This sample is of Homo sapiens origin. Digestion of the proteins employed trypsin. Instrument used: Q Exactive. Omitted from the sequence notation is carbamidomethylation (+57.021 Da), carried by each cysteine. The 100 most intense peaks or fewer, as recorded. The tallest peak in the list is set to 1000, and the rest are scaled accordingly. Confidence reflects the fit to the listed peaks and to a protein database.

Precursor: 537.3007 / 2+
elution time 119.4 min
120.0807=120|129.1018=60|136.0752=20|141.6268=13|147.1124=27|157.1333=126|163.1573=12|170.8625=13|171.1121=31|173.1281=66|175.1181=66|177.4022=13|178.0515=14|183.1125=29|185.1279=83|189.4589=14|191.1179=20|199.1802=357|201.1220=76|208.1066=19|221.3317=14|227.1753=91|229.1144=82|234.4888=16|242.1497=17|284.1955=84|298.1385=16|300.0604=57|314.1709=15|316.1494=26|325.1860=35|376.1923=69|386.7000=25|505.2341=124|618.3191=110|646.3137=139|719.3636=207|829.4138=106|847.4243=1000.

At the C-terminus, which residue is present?
Arginine, i.e. R.

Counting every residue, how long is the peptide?
It has 10 residues.

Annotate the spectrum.
y1 at 175.1181 | y3 at 376.1923 | y4 at 505.2341 | y5 at 618.3191 | y6 at 719.3636 | y8 at 847.4243 | b2 at 227.1753 | b3 at 284.1955 | y7-H2O²⁺ at 386.7000 | y8-H2O at 829.4138 | a2 at 199.1802 | int LG at 171.1121 | int LGA at 242.1497

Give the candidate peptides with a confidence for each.
ILGATIENSR
Est. probability: 99%

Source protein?
Keratin, type I cytoskeletal 19 (KRT19, P08727), residues 141 to 150.

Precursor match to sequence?
The expected m/z is 537.3011, making the error -0.8 ppm.

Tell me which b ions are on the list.
b2 and b3.